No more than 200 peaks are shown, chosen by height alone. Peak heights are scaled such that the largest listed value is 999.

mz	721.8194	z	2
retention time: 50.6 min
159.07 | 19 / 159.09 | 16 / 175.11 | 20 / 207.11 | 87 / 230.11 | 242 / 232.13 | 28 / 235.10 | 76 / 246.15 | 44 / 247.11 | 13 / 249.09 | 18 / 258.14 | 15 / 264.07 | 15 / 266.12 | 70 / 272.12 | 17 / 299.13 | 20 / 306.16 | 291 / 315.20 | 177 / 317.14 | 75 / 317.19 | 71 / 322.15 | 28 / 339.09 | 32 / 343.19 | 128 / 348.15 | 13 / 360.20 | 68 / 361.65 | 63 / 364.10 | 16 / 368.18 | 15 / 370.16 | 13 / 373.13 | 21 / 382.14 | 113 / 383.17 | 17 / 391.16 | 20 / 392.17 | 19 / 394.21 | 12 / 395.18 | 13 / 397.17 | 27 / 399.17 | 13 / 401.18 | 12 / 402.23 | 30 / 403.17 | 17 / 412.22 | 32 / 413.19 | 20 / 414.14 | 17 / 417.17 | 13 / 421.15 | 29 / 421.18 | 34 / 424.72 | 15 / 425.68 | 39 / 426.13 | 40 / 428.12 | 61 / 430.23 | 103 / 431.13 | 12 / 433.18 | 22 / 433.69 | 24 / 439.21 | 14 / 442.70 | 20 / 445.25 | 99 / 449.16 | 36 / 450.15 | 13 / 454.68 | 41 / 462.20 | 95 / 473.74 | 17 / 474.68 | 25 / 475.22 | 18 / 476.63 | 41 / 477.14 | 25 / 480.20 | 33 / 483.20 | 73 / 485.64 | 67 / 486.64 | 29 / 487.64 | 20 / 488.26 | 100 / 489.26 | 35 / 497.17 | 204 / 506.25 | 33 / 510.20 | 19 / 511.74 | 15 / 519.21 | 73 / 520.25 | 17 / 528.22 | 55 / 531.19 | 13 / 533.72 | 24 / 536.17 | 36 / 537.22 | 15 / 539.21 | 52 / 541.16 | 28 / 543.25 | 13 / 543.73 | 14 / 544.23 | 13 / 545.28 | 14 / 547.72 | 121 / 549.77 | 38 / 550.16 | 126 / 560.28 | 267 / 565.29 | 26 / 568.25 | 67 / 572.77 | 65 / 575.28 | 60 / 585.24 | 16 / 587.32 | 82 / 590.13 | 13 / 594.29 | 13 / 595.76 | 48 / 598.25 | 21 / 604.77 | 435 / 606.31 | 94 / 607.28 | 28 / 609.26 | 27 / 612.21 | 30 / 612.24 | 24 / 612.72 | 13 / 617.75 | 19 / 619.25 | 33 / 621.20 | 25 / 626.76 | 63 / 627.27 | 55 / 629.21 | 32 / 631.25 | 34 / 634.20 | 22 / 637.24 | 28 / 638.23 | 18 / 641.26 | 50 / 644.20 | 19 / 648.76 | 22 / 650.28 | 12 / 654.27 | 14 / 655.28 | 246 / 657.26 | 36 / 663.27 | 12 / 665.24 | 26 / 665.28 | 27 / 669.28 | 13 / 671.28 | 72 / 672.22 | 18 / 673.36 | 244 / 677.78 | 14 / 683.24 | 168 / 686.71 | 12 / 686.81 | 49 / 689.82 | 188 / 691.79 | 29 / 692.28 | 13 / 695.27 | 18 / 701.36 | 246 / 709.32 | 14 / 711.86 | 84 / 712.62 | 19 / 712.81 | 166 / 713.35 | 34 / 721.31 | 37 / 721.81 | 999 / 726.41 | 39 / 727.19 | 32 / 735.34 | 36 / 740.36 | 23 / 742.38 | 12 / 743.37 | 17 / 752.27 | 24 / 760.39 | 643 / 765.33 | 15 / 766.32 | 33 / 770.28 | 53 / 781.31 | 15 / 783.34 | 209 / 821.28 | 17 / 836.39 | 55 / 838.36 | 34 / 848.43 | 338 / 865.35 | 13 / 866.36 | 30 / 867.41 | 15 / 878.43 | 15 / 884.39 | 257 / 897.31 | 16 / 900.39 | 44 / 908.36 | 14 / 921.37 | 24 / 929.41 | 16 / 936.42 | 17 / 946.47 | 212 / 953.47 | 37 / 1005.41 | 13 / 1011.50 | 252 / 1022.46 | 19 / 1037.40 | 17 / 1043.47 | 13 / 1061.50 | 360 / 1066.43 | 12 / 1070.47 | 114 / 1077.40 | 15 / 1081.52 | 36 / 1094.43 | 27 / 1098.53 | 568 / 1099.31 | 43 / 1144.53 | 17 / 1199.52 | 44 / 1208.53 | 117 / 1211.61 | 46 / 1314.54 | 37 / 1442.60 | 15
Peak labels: 246.15 -> y2; 317.19 -> y3; 445.25 -> y4; 560.28 -> y5; 673.36 -> y6; 760.39 -> y7; 946.47 -> y8; 473.74 -> y8++; 1061.50 -> y9; 1208.53 -> y10; 604.77 -> y10++; 235.10 -> b2; 382.14 -> b3; 497.17 -> b4; 683.24 -> b5; 770.28 -> b6; 543.25 -> y5-NH3; 742.38 -> y7-H2O; 743.37 -> y7-NH3; 1144.53 -> y10-CH4SO; 572.77 -> y10-CH4SO++; 595.76 -> y10-H2O++; 677.78 -> y11-NH3++; 619.25 -> b5-CH4SO; 665.24 -> b5-H2O; 752.27 -> b6-H2O; 865.35 -> b7-H2O; 207.11 -> a2; 689.82 -> prec-CH4SO++; 712.81 -> prec-H2O++; 426.13 -> int YM(ox)D; 612.21 -> int YM(ox)DW
Potential peptides:
1. AYM(ox)DWSIDQAAR | 0.99
Calculated mass: 1441.6296 Da
Matched intensity: 31%
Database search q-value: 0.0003
Species: Pseudomonas phage
Observed mass: 1441.624 Da
Probably mixed in: TGAISYFNVQQGR/2 at m/z 720.86, with 343.19 -> b4; 360.20 -> y3; 430.23 -> b5; 488.26 -> y4; 587.32 -> y5; 701.36 -> y6; 740.36 -> b7; 848.43 -> y7; 953.47 -> b9; 1011.50 -> y8; 1098.53 -> y9; 1211.61 -> y10

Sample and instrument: Origin (species): Pseudomonas phage LUZ19. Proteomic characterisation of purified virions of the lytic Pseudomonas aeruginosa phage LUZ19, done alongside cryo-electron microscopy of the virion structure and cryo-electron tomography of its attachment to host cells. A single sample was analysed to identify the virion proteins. The peptides come from proteins digested with trypsin. Spectrometer: impact II.